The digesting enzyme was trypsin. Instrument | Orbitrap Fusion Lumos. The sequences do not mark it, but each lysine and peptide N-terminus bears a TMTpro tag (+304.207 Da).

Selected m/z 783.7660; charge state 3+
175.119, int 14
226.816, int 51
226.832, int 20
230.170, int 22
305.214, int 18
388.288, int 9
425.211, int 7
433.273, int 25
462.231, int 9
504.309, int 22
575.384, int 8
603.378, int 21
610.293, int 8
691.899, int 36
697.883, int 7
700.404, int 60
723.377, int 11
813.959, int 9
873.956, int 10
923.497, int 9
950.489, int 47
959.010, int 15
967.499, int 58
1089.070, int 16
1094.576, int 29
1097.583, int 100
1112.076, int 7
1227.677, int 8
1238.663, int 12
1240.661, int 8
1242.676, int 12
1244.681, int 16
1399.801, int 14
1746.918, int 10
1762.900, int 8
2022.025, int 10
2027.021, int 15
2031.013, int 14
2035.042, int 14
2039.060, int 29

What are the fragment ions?
y1 at 175.12 | y3 at 425.21 | y5 at 610.29 | y6 at 723.38 | y8 at 967.50 | y9 at 1399.80 | y9^2+ at 700.40 | y12 at 1746.92 | y12^2+ at 873.96 | y13^2+ at 923.50 | y14^2+ at 959.01 | b1 at 433.27 | b2 at 504.31 | b3 at 603.38 | b6 at 950.49 | b7^2+ at 691.90 | b9^2+ at 813.96 | a3 at 575.38 | int LNAY at 462.23 | cleaved tag at 305.21

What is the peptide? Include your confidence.
QAVTMDKPFLNAYSR
Conf.: 0.99
Alternative assignments: none close

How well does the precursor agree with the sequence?
The error is -2.0 ppm, given a calculated m/z of 783.7675.